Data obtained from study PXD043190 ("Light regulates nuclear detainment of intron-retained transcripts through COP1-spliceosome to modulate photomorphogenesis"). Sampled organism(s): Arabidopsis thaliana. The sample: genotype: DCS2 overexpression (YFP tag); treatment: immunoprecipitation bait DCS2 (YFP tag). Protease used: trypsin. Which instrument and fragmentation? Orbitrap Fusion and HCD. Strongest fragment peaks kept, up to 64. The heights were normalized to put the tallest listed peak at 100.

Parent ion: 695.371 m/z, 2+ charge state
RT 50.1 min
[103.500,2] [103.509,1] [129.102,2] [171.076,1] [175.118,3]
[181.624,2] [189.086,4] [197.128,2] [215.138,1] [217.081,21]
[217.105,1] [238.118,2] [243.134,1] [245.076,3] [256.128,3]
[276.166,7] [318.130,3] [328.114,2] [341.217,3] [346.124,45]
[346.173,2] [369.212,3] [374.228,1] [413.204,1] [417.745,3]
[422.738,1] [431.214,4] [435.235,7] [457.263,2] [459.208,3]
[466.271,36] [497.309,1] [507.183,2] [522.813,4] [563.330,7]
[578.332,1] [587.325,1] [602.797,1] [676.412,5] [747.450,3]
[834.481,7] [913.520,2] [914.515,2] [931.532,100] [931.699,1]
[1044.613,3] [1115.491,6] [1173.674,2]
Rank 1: TDEIPSAIKPYR
P(correct): 0.99
Modified residues: none | Molecular formula: C62H100N16O20 | Bond coverage: 9 of 11 | Specificity: one end was not made by the enzyme | Order taken from the database: T1-D2, P10-Y11
Matched peaks: 175.118 = y1; 189.086 = a2; 215.138 = EI-CO internal; 217.081 = b2; 238.118 = PSA-H2O internal; 243.134 = EI internal; 245.076 = DE internal; 256.128 = PSA internal; 318.130 = a3; 328.114 = b3-H2O; 346.124 = b3; 369.212 = IPSA internal; 374.228 = y6++; 417.745 = y7++; 431.214 = a4; 435.235 = y3; 457.263 = y8-H2O++; 459.208 = b4; 466.271 = y8++; 497.309 = PSAIK internal; 522.813 = y9++; 563.330 = y4; 578.332 = y10-H2O++; 676.412 = y5; 747.450 = y6; 834.481 = y7; 913.520 = y8-H2O; 914.515 = y8-NH3; 931.532 = y8; 1044.613 = y9